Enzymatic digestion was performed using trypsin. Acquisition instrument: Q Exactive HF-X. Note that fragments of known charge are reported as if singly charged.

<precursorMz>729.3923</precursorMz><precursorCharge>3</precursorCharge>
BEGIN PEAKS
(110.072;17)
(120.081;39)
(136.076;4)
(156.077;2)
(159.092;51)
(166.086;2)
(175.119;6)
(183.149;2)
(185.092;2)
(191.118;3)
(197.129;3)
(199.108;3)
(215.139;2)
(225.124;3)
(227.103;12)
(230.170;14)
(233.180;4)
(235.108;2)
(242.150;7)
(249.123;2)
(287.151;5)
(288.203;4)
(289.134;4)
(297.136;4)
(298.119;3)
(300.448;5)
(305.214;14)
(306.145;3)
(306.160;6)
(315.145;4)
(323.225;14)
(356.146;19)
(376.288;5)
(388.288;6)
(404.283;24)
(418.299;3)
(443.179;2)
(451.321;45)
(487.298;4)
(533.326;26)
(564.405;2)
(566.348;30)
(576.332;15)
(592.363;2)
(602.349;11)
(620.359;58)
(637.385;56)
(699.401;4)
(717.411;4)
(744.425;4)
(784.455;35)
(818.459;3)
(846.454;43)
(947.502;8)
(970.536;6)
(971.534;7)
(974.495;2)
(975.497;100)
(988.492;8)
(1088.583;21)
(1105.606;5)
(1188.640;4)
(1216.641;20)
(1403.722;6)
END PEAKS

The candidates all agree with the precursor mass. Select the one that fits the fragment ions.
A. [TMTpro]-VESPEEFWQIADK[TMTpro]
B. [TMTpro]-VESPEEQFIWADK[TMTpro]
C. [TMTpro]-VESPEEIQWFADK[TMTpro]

Answer: C
Count of matched b and y ions: 9 for A, 9 for B and 13 for C.

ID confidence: 0.99
Matched peaks:
451.32  y(1)
566.35  y(2)
637.39  y(3)
784.46  y(4)
970.54  y(5)
404.28  b(1)
533.33  b(2)
620.36  b(3)
717.41  b(4)
846.45  b(5)
975.50  b(6)
1088.58  b(7)
1216.64  b(8)
602.35  b(3)-H2O
699.40  b(4)-H2O
376.29  a(1)
592.36  a(3)
818.46  a(5)
947.50  a(6)
1188.64  a(8)
185.09  SP internal
199.11  PE-CO internal
227.10  PE internal
242.15  IQ internal
287.15  QW-CO internal
315.15  QW internal
356.15  PEE internal
443.18  ESPE internal
120.08  Imm-F
159.09  Imm-W
305.21  tag ion